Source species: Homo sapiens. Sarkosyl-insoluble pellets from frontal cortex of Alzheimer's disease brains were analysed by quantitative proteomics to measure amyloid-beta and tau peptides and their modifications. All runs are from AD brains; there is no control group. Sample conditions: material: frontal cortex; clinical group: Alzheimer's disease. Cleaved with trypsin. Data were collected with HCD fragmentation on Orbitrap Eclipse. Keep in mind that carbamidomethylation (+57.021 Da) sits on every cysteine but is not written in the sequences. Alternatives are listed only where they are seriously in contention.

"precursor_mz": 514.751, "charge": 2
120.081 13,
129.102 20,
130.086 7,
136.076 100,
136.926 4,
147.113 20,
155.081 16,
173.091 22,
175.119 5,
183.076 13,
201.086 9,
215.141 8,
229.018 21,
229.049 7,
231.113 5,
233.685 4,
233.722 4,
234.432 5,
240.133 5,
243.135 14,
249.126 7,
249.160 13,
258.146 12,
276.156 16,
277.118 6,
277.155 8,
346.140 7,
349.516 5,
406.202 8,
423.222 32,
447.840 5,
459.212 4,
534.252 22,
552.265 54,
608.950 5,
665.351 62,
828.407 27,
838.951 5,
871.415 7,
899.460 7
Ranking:
#1 EAYLEFEK 99%
Calculated monoisotopic mass: 1027.4862 Da
Explained intensity: 81%
Backbone bonds with an ion: 7 of 7
From protein: PH and SEC7 domain-containing protein 1 (PSD, A5PKW4)
Residues: 942-949
Residues whose order the peaks leave open: none
Ions assigned: immonium Y (136.08); y5 (665.35); y4 (552.27); y3 (423.22); y6 (828.41); a2 (173.09); y4-H2O (534.25); y1-H2O (129.10); y1 (147.11); y2 (276.16); internal LE (243.14); internal YL-CO (249.16); b2-H2O (183.08); immonium F (120.08); y2-H2O (258.15); b2 (201.09); internal YL (277.16); y3-NH3 (406.20); internal LE-CO (215.14); y1-NH3 (130.09); b3-H2O (346.14); y7 (899.46); internal EF (277.12)